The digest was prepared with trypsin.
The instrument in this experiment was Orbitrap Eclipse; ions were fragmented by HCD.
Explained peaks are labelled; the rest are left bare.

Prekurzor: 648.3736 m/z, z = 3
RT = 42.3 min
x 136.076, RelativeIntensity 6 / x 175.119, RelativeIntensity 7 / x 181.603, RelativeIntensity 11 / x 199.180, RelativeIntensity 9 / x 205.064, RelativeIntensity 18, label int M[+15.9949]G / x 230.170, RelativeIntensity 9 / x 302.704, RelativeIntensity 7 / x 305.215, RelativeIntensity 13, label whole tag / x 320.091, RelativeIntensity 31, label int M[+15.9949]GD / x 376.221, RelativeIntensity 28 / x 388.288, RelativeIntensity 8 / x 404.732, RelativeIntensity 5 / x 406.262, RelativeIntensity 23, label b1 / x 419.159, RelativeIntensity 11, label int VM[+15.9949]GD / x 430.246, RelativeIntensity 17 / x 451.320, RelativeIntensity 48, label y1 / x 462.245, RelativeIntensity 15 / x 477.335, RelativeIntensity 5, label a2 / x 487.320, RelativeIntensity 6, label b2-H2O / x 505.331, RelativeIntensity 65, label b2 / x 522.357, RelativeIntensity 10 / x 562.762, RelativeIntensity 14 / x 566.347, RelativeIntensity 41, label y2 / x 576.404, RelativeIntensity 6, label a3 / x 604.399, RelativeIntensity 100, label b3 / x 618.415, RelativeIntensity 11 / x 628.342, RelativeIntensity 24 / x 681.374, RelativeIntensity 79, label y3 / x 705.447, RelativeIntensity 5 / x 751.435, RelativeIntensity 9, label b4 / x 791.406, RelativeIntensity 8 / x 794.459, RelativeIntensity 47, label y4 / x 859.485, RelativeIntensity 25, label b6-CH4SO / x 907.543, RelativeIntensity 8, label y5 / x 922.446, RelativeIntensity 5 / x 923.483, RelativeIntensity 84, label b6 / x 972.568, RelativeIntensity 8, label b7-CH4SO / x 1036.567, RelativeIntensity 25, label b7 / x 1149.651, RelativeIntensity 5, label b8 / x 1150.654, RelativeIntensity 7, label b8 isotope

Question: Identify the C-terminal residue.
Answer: Lysine, written K.

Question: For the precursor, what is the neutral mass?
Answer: Computed: 1942.099 Da. Method: (m/z − 1.00728) × 3.

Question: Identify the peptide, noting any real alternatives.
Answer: [+304.2071]-TVVM[+15.9949]GDLLIDDK[+304.2071] 99%

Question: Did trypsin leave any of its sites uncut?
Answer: Zero.

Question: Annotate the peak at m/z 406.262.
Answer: m/z 406.262 = b1; the first residue (T), charge 1+.